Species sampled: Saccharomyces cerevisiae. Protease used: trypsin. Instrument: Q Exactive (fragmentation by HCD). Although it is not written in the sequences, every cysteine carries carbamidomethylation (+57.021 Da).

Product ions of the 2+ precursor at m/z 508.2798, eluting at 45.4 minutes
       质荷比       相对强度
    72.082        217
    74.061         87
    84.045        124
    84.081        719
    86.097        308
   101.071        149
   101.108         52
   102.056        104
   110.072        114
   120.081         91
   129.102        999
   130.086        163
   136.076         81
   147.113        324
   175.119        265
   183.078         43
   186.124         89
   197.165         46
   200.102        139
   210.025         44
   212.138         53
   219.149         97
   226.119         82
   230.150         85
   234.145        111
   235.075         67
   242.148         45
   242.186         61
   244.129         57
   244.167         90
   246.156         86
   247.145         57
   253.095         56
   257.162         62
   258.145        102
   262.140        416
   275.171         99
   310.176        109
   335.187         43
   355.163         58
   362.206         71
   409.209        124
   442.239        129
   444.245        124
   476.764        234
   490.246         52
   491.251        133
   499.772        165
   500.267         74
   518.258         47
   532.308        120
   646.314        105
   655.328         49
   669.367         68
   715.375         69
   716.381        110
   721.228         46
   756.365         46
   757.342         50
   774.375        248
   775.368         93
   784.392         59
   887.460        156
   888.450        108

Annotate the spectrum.
immonium V at 72.082; immonium E-H2O at 84.045; immonium K-NH3 at 84.081; immonium L/I at 86.097; immonium Q at 101.071; a1 at 101.108; immonium E at 102.056; y1 at 175.119; b2 at 242.186; precursor-NH3^2+ at 499.772; y4 at 518.258; y5 at 646.314; y6-H2O at 756.365; y6-NH3 at 757.342; y6 at 774.375; y7 at 887.460

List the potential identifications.
1. KLQQEVDR [99%]

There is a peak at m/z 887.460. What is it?
The ion y7 accounts for m/z 887.460: the last 7 residues (LQQEVDR), charge 1+.

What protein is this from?
General negative regulator of transcription subunit 3 (NOT3, P06102), residues 5 to 12.